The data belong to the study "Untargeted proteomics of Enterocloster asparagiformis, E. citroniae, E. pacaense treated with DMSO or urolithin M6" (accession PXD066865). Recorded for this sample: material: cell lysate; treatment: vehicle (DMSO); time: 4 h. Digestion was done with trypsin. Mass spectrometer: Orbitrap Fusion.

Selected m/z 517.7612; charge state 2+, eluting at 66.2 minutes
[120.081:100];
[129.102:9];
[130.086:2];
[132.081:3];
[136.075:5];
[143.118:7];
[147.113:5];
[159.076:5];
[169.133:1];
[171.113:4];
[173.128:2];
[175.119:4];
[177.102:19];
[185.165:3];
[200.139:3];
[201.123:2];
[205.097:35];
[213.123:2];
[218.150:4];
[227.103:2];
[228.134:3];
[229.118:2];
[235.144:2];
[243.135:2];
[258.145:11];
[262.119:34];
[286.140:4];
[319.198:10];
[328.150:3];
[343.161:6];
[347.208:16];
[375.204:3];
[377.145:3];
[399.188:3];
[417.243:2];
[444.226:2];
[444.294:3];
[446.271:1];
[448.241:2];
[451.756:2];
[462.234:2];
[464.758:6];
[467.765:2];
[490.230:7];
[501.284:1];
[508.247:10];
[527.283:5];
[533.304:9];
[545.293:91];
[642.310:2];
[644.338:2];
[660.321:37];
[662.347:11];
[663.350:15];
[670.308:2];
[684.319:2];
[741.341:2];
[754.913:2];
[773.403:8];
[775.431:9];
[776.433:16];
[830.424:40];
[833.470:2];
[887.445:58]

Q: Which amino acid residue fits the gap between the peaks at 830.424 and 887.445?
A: The residue mass of glycine (G) is 57.021, which matches the gap of 57.021.

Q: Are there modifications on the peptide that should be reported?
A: No modifications to list.

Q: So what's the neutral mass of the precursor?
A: (m/z − 1.00728) × 2 = 1033.508 Da.

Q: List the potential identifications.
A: FGGLDPETAK 99%

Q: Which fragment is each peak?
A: 120.081 = imm F, 129.102 = y1-H2O, 130.086 = y1-NH3, 143.118 = GL-CO internal, 147.113 = y1, 171.113 = GL internal, 177.102 = a2, 200.139 = y2-H2O, 201.123 = y2-NH3, 205.097 = b2, 218.150 = y2, 227.103 = PE internal, 228.134 = GGL internal, 229.118 = LD internal, 262.119 = b3, 286.140 = GLD internal, 319.198 = y3, 328.150 = PET internal, 343.161 = GGLD internal, 347.208 = a4, 375.204 = b4, 399.188 = PETA internal, 444.226 = y9++, 448.241 = y4, 462.234 = a5, 490.230 = b5, 527.283 = y5-H2O, 545.293 = y5, 642.310 = y6-H2O, 660.321 = y6, 773.403 = y7, 830.424 = y8, 887.445 = y9

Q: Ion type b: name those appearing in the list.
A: b2, b3, b4 and b5.

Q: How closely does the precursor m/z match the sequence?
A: Error in ppm: -0.2 (calculated m/z 517.7613).

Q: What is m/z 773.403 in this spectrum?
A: m/z 773.403 corresponds to y7, i.e. the last 7 residues (LDPETAK), charge 1+.